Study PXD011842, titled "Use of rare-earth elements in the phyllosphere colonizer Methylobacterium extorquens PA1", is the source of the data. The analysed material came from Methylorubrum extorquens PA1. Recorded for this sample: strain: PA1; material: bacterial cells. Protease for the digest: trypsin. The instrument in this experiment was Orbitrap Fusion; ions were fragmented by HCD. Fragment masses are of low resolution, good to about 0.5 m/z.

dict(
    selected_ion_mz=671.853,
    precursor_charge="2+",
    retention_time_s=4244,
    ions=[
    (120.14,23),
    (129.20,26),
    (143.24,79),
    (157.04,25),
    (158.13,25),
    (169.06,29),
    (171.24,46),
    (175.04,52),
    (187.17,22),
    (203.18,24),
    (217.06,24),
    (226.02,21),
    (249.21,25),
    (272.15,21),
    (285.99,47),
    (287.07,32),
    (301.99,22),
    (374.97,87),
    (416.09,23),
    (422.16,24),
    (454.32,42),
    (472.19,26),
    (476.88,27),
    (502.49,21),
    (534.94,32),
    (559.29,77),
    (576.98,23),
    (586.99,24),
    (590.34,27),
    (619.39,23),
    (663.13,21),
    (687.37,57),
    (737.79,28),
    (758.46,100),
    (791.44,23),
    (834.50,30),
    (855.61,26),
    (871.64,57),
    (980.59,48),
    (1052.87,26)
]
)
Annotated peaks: [(143.24, "a2"), (157.04, "y1-H2O"), (171.24, "b2"), (175.04, "y1"), (285.99, "b3"), (374.97, "y3"), (454.32, "b5-H2O"), (472.19, "b5"), (559.29, "y5"), (586.99, "y11^2"), (663.13, "precursor-H2O^2"), (687.37, "y6"), (758.46, "y7"), (855.61, "b9"), (871.64, "y8")]
Interpretation: GIDADIAQAIAER
Chance of being right: 0.99
Lower-ranked matches: -
Chemical formula: C56H95N17O21
Calculated monoisotopic mass: 1341.6888 Da
Bond coverage: 9 of 12
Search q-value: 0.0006
Neutral mass: 1341.691 Da